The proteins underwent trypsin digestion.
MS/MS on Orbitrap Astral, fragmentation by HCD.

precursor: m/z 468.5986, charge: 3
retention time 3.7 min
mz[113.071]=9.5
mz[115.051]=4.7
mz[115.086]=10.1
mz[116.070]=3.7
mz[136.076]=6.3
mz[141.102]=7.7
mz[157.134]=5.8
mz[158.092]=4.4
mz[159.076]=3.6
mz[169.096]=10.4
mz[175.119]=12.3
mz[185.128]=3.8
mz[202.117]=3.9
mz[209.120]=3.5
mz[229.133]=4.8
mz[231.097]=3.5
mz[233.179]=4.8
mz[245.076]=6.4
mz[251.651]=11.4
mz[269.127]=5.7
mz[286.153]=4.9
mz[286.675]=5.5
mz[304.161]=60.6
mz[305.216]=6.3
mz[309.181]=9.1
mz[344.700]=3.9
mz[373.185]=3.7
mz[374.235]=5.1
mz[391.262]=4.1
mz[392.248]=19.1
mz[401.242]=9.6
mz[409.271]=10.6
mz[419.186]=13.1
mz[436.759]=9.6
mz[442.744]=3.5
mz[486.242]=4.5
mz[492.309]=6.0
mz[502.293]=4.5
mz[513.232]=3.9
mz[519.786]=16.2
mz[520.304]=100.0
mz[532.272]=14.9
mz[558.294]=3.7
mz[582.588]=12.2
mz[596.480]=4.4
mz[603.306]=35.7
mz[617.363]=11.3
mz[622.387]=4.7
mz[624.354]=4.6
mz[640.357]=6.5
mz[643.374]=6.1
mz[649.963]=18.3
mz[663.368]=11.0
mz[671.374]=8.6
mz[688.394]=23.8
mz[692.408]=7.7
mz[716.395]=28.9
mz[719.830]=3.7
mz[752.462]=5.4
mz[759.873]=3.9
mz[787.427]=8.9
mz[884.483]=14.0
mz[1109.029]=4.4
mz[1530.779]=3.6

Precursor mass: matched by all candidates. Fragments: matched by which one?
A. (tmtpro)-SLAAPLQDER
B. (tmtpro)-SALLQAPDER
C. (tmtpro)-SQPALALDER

(C)

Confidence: almost certain
Annotated peaks: {"int. PA-CO": 141.102, "int. AL-CO": 157.134, "y1-NH3": 158.092, "int. PA": 169.096, "y1": 175.119, "int. AL": 185.128, "int. DE": 245.076, "y2-H2O": 286.153, "y2": 304.161, "whole tag": 305.216, "b1": 392.248, "y3": 419.186, "y8++": 442.744, "a2": 492.309, "b2-H2O": 502.293, "b2": 520.304, "y4": 532.272, "y5": 603.306, "b3": 617.363, "b4-NH3": 671.374, "b4": 688.394, "y6": 716.395, "y7": 787.427, "y8": 884.483}